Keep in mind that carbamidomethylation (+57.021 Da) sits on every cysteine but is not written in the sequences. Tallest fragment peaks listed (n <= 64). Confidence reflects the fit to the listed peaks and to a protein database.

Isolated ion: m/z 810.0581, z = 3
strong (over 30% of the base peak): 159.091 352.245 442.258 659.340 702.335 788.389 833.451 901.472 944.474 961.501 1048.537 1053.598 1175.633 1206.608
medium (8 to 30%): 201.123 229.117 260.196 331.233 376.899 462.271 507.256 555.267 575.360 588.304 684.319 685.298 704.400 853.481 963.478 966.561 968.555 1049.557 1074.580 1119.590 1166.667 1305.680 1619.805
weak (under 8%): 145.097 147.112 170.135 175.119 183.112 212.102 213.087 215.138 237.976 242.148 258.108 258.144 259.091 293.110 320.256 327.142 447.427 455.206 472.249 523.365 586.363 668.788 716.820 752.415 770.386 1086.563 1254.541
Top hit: EKSDLEMQYETLQEELMALK (99%)
Modified residues: none | Calculated monoisotopic mass: 2427.1549 Da | Explained intensity: 38% | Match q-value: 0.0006 | Protein's organism: Homo sapiens | Peptide ends: one end was not made by the enzyme
Marked peaks: 961.501 is y8 | 833.451 is y7 | 944.474 is y8-NH3 | 1175.633 is y10 | 702.335 is b6 | 331.233 is y3 | 684.319 is b6-H2O | 1074.580 is y9 | 462.271 is y4 | 260.196 is y2 | 704.400 is y6 | 555.267 is b5-H2O | 685.298 is b6-NH3 | 575.360 is y5 | 472.249 is y8-H2O++ | 147.112 is y1 | 668.788 is b11-H2O++ | 258.144 is b2

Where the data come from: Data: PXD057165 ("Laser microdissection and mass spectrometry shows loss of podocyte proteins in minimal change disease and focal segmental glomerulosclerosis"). The sample was taken from Homo sapiens. Observational proteomic study comparing podocyte proteins in laser-microdissected glomeruli from kidney biopsies of adults with minimal change disease and primary focal segmental glomerulosclerosis against membranous nephropathy (proteinuric control) and time-zero kidney transplant biopsies (nonproteinuric control). Each case was processed and analysed separately by label-free LC-MS/MS. Sample details: material: kidney glomeruli (laser-microdissected, FFPE biopsy); clinical group: control (time zero kidney transplant). The peptides result from digestion with trypsin. Which instrument? Q Exactive.